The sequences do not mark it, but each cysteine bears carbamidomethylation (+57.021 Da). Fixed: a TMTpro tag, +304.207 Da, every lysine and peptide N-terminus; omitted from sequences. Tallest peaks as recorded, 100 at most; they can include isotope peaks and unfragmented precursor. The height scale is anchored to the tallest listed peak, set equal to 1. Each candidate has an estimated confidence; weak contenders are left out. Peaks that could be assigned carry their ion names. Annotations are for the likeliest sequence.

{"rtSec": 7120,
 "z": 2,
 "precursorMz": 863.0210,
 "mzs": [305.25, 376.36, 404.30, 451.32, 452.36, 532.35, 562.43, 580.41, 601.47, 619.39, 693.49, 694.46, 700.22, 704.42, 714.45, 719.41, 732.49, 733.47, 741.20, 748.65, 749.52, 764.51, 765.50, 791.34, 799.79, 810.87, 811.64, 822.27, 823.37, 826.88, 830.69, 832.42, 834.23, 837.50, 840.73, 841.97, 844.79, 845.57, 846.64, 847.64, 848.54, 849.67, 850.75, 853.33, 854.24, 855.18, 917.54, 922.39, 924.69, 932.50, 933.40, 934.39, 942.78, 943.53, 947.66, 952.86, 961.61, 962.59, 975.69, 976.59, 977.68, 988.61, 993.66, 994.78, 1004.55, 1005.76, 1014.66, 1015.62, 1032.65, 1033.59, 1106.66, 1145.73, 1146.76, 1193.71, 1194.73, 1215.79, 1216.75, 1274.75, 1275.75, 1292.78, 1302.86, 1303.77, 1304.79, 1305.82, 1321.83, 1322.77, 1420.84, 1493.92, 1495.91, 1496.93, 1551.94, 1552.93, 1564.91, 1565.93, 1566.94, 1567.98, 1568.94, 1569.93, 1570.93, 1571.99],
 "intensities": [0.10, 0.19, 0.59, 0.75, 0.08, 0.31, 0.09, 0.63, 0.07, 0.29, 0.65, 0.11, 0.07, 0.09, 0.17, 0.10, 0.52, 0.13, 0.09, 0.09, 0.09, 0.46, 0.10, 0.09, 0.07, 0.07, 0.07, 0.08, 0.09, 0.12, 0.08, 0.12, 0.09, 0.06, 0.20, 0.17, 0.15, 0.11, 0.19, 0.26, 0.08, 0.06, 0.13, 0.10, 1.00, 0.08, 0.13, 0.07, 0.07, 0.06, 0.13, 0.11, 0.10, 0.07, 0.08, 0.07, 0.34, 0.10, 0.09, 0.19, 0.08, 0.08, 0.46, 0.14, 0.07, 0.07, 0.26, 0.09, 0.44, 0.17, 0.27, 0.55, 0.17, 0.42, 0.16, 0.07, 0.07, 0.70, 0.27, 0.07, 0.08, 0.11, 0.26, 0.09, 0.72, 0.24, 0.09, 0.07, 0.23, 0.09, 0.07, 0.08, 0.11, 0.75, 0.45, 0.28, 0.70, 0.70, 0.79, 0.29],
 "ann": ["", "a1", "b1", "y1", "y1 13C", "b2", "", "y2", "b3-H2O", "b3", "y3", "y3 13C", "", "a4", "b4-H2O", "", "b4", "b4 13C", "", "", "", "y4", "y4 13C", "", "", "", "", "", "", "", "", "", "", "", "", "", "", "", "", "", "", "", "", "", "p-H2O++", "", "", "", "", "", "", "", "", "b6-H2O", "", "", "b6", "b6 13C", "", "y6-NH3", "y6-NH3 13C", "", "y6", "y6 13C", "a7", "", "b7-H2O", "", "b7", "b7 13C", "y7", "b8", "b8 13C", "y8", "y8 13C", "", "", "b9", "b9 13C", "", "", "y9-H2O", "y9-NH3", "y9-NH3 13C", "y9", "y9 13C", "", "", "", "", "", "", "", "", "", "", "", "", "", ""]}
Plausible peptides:
  VQSLQTALEK: 0.99
Modified residues: only the fixed ones
Calculated monoisotopic mass: 1724.0329 Da
Precursor mass error: -3.2 ppm
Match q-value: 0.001
Organism: Homo sapiens

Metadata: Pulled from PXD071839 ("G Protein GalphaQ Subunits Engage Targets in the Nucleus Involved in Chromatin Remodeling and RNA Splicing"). Derived from Homo sapiens. Sample conditions: strain: HEK293A; material: cells; extract: streptavidin pulldown of biotinylated proteins; multiplexed conditions: Galphaq(Q209L)-TurboID, Galphaq(wild type)-TurboID, TurboID-CaaX control. Proteolytic enzyme: trypsin. Peptides were fragmented with CID and the spectra were recorded on Orbitrap Fusion. Low-resolution MS/MS; allow 0.5 m/z on fragment masses.